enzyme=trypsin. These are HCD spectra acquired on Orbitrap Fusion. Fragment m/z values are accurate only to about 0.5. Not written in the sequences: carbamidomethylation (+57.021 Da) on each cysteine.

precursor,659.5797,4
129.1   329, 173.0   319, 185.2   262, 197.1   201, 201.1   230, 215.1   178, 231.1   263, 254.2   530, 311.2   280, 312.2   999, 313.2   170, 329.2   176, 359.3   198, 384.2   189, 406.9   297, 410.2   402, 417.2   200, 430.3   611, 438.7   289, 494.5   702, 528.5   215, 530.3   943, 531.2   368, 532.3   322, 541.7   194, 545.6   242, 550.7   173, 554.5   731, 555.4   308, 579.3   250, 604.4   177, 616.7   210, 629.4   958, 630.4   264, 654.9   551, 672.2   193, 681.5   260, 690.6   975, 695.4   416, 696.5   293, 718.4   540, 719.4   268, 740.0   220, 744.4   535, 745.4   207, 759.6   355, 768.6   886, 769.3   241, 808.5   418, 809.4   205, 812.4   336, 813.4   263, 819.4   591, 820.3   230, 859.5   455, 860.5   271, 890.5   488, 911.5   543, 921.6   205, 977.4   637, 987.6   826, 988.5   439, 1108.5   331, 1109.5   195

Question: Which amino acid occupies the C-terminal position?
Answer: R (arginine).

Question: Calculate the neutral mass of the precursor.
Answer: Applying (m/z − 1.00728) × 4 yields 2634.290 Da.

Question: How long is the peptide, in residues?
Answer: It contains 24 residues.

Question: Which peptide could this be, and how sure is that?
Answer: RPYIVDDQLGVATVMSATGSFDHR
Assignment confidence: 99%
Close rivals: none

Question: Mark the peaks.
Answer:
mz,ion
129.1,a1
254.2,b2
312.2,y2
410.2,y7^2 or y3-NH3
417.2,b3
430.3,b7^2
494.5,b8^2
530.3,b4
531.2,b4 iso1
550.7,y16^3 or b9^2
579.3,b10^2
604.4,y11^2
629.4,b5
630.4,b5 iso1
654.9,y12^2
681.5,y13-H2O^2
690.6,y13^2
718.4,y6
719.4,y6 iso1
740.0,y14^2
744.4,b6
745.4,b6 iso1
768.6,y15^2
819.4,y7
820.3,y7 iso1
859.5,b7
860.5,b7 iso1
890.5,y8
977.4,y9
987.6,b8
988.5,b8 iso1
1108.5,y10
1109.5,y10 iso1

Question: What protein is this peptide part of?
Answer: Acetyltransferase component of pyruvate dehydrogenase complex (HKX05_07760, A0A7Y7UP57, Sphingomonas sanguinis), residues 397 to 420; it is shared, with other genes numbering 4.

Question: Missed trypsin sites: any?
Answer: No missed sites.

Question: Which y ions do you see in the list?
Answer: y2, y6, y7, y8, y9, y10, y11, y12, y13, y14 and y15.

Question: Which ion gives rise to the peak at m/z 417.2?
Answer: The ion at m/z 417.2 is b3, corresponding to the first 3 residues (RPY), charge 1+.